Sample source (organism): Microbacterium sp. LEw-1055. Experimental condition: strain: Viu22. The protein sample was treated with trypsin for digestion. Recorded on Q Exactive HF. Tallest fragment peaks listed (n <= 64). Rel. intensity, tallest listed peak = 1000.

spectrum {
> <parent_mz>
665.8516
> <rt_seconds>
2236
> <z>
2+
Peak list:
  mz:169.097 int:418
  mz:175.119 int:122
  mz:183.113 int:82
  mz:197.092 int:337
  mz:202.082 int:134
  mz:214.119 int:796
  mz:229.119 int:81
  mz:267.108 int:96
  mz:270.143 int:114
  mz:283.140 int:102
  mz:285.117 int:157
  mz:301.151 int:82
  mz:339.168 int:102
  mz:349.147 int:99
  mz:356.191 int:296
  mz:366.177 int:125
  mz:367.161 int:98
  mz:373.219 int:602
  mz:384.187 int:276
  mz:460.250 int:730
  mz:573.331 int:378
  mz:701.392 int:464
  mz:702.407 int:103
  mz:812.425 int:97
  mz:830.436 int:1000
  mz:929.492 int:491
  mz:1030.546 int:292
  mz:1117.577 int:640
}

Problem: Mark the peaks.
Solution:
ion	m/z
y1	175.119
b2-NH3	197.092
internal NS	202.082
b2	214.119
internal VE	229.119
b3-H2O	283.140
b3	301.151
y3-NH3	356.191
y3	373.219
b4-H2O	384.187
y4	460.250
y5	573.331
y6	701.392
y7-H2O	812.425
y7	830.436
y8	929.492
y9	1030.546
y10	1117.577

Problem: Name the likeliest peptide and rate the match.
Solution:
1) VNSTVEQLSPTR: 99%

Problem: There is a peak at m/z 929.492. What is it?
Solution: Peak at m/z 929.492, assigned y8: the last 8 residues (VEQLSPTR), charge 1+.

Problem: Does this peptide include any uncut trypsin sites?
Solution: Count: 0.

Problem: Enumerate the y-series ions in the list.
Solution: y1, y3, y4, y5, y6, y7, y8, y9 and y10.